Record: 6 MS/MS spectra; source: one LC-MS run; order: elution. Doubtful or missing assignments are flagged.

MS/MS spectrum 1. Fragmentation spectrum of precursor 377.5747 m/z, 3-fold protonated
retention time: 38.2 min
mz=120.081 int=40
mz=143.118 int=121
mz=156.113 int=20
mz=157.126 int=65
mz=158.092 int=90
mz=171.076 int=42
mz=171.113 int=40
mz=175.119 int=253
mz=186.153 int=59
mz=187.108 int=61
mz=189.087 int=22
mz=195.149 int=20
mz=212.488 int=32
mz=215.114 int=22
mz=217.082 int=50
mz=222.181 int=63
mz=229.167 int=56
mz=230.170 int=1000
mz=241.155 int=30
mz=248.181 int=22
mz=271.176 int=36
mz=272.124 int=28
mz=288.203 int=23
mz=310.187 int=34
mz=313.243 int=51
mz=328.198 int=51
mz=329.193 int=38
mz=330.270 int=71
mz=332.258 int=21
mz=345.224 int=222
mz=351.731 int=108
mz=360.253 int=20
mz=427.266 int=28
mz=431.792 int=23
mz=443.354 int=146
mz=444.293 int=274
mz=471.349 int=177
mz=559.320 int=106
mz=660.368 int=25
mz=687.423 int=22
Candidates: {"K(+229.16)LTDVGIR": "low", "(+229.16)-KLTDVGIR": "very low"}
Positional isomers that this scan does not fully resolve.
Neutral mass: 1129.702 Da
Interpreted peaks, assuming the first:
int. GI-CO 143.12
y1-NH3+ 158.09
int. GI 171.11
y1+ 175.12
int. TD-CO 189.09
int. TD 217.08
whole tag 230.17
y2-NH3+ 271.18
int. DVG 272.12
y2+ 288.20
y3-NH3+ 328.20
a1+ 330.27
y3+ 345.22
y4-NH3+ 427.27
a2+ 443.35
y4+ 444.29
b2+ 471.35
y5+ 559.32
y6+ 660.37
b4+ 687.42

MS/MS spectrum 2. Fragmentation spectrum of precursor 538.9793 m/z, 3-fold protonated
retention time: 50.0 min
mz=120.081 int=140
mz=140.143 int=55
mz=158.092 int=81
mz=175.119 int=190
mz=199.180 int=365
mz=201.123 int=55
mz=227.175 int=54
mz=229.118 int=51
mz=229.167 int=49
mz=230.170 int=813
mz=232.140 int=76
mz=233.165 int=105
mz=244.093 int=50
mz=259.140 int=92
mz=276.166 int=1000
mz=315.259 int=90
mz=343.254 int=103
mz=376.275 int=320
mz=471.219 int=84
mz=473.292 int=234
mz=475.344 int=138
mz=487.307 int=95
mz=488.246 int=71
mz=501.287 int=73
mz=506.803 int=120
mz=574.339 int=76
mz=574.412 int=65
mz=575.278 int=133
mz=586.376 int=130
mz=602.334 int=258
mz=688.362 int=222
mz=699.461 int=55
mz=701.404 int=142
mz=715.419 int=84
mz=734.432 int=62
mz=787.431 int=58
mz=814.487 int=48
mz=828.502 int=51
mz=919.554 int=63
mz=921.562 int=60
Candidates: {"LIDK(+229.16)EVISPDTR": "very high"}
PTMs: a TMT 6/10/11-plex tag on K4
Calculated monoisotopic mass: 1613.9191 Da
Neutral mass: 1613.916 Da
Interpreted peaks:
y1-NH3+ 158.09
y1+ 175.12
a2+ 199.18
int. IS 201.12
b2+ 227.18
int. ID 229.12
whole tag 230.17
y2-NH3+ 259.14
y2+ 276.17
y4-NH3+ 471.22
int. DK(+229.16) 473.29
int. K(+229.16)E 487.31
y4+ 488.25
y11+++ 501.29
y5+ 575.28
int. IDK(+229.16) 586.38
int. DK(+229.16)E 602.33
y6+ 688.36
b4+ 699.46
int. DK(+229.16)EV 701.40
int. IDK(+229.16)E 715.42
y7+ 787.43
b5+ 828.50

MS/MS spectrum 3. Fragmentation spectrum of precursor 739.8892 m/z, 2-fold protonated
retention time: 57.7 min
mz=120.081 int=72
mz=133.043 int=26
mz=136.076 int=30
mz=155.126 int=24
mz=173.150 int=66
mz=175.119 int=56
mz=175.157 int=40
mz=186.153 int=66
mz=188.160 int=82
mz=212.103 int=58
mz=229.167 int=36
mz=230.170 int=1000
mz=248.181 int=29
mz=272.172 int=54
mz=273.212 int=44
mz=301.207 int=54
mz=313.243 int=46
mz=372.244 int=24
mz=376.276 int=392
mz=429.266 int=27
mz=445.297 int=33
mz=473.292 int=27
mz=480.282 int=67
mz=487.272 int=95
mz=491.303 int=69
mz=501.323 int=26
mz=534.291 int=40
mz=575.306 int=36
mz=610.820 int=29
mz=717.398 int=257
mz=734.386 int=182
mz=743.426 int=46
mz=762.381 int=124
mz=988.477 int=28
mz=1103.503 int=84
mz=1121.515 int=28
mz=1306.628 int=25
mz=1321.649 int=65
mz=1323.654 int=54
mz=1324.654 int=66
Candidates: {"(+229.16)-MVDMPANN(+0.98)K(+229.16)": "very low"}
Neutral mass: 1477.764 Da
Interpreted peaks:
whole tag 230.17
y1+ 376.28
y2-H2O+ 473.29
y2+ 491.30
b3+ 575.31
b7+ 988.48
b8+ 1103.50

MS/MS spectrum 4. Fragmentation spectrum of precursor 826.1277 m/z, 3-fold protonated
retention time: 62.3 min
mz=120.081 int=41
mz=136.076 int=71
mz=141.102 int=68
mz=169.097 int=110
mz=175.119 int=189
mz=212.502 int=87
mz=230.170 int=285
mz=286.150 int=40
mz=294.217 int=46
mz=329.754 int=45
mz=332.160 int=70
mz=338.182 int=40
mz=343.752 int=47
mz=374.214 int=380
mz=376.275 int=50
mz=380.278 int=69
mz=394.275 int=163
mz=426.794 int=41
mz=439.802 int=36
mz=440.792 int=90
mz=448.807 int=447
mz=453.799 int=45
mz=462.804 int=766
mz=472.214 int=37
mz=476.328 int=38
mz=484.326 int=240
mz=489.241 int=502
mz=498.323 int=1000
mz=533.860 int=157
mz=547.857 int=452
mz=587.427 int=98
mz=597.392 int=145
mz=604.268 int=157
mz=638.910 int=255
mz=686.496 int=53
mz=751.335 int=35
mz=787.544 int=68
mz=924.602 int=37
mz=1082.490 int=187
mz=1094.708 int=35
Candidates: unknown
Neutral mass: 2475.361 Da

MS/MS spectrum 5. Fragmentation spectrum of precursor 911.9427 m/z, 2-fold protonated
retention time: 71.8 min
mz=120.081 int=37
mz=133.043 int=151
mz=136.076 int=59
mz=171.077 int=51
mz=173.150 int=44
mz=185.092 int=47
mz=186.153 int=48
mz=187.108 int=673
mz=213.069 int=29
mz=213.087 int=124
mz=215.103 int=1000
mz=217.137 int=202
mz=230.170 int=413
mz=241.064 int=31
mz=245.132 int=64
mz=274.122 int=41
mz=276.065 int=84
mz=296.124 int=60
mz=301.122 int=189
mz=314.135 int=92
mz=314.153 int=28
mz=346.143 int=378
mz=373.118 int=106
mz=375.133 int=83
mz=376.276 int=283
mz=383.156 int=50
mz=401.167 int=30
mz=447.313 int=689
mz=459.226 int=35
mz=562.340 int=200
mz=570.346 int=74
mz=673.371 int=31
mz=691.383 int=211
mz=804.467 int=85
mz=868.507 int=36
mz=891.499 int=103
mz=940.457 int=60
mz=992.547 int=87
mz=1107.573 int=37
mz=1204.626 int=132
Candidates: {"DVMIC(+57.02)PDTSLEDAK(+229.16)": "very high"}
PTMs: carbamidomethylation on C5 and a TMT 6/10/11-plex tag on K14
Calculated monoisotopic mass: 1821.8691 Da
Neutral mass: 1821.871 Da
Interpreted peaks:
immonium C(cam) 133.04
int. PD-CO 185.09
a2+ 187.11
int. PD 213.09
b2+ 215.10
int. MI-CO 217.14
whole tag 230.17
int. MI 245.13
int. IC(+57.02) 274.12
int. PDT-H2O 296.12
int. PDT 314.14
b3+ 346.14
int. C(+57.02)PD 373.12
y1+ 376.28
int. PDTS 401.17
y2+ 447.31
b4+ 459.23
y3+ 562.34
y4-H2O+ 673.37
y4+ 691.38
y5+ 804.47
y6+ 891.50
y7+ 992.55
y8+ 1107.57
y9+ 1204.63

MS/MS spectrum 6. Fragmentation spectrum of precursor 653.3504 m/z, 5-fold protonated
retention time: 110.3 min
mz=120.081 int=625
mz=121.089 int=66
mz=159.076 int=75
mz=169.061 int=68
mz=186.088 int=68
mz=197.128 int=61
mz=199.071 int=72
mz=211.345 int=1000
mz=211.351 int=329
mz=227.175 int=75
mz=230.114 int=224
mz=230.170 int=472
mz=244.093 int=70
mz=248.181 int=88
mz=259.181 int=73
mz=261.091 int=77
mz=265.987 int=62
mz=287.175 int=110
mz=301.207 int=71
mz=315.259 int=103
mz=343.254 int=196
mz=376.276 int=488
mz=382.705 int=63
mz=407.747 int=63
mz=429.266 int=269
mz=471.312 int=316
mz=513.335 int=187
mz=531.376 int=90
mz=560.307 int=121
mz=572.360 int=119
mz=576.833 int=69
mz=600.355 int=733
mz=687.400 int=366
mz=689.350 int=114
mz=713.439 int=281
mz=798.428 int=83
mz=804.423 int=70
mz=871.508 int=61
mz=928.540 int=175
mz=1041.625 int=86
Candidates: {"(+229.16)-LQELTGSEGQVFMENVTQLLQSSHK(+229.16) with an M+1 precursor": "high"}
PTMs: a TMT 6/10/11-plex tag on the N-terminus and a TMT 6/10/11-plex tag on K25
Calculated monoisotopic mass: 3260.7117 Da
Neutral mass: 3261.716 Da (M+1 peak)
Interpreted peaks:
immonium F 120.08
int. TG 159.08
int. GQ 186.09
int. LL 227.18
int. TQ 230.11
whole tag 230.17
int. EN 244.09
int. ME 261.09
a1+ 315.26
b1+ 343.25
y1+ 376.28
b2+ 471.31
y2+ 513.34
a3+ 572.36
y8-NH3++ 576.83
b3+ 600.36
y4+ 687.40
b4+ 713.44
y5-NH3+ 798.43
b6+ 871.51
y6+ 928.54
y7+ 1041.63

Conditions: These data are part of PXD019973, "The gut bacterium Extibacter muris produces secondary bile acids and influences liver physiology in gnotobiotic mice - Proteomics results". Sample: Mus musculus. The sample: material: liver. The protease used was trypsin. Instrument: Q Exactive HF.